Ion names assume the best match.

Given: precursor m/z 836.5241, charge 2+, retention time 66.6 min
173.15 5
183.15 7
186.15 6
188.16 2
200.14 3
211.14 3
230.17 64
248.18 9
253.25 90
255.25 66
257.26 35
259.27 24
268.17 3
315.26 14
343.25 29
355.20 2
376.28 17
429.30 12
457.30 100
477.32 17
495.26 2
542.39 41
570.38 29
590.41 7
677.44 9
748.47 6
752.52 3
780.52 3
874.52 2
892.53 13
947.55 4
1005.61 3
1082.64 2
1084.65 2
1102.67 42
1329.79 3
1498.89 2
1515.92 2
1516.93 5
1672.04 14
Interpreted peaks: 183.15: int IP-CO, 211.14: int IP, 230.17: cleaved tag, 268.17: int PLG, 315.26: a1, 343.25: b1, 355.20: int PLGS, 376.28: y1, 429.30: a2, 457.30: b2, 477.32: y2, 542.39: a3, 570.38: b3, 590.41: y3, 677.44: y4, 748.47: y5, 752.52: a5, 780.52: b5, 874.52: y7-H2O, 892.53: y7, 1005.61: y8, 1082.64: b9, 1084.65: y9-H2O, 1102.67: y9, 1329.79: y11, 1672.04: precursor
Candidate sequences:
#1 (+229.16)-LNIPLGSASLTK(+229.16) (prob. 99%)
Elemental formula: C70[13C]8H136N16[15N]2O21 | Mass error: -0.0 ppm | Share of listed intensity explained: 64% | Bond coverage: 10 of 11 | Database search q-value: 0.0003 | Residues the ladder does not order: G6-S7

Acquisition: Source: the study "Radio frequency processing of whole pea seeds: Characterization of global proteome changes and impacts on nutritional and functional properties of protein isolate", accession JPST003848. Sample from Lathyrus oleraceus subsp. oleraceus. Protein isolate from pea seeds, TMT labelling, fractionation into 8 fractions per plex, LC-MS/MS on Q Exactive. Sample details: material: seed protein isolate. Enzymatic digestion was performed using trypsin. The experiment used Q Exactive as its mass spectrometer.